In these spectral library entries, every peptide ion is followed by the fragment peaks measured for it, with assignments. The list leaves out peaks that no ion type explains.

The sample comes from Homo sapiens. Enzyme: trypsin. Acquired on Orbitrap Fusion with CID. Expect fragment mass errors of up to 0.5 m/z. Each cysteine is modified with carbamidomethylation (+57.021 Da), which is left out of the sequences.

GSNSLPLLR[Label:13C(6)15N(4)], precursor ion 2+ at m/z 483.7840
346.17|8 <b4>
411.81|17 <y7(2+)>
441.15|22 <b5-H2O>
459.21|57 <b5>
460.21|8 <b5 isotope>
474.66|78 <p-H2O(2+)>
508.34|100 <y4>
509.33|16 <y4 isotope>
621.35|13 <y5>
708.34|7 <y6>
782.32|5 <b8>
Confidence in the match: near certain, 99%

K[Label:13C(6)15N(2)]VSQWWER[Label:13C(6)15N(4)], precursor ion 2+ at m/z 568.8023
500.28|7 <y3>
559.65|56 <p-H2O(2+)>
669.19|9 <y4-NH3>
686.32|22 <y4>
687.30|11 <y4 isotope>
814.27|9 <y5>
901.35|100 <y6>
902.37|23 <y6 isotope>
952.36|11 <b7>
1000.39|45 <y7>
1001.36|11 <y7 isotope>
Confidence in the match: near certain, 99%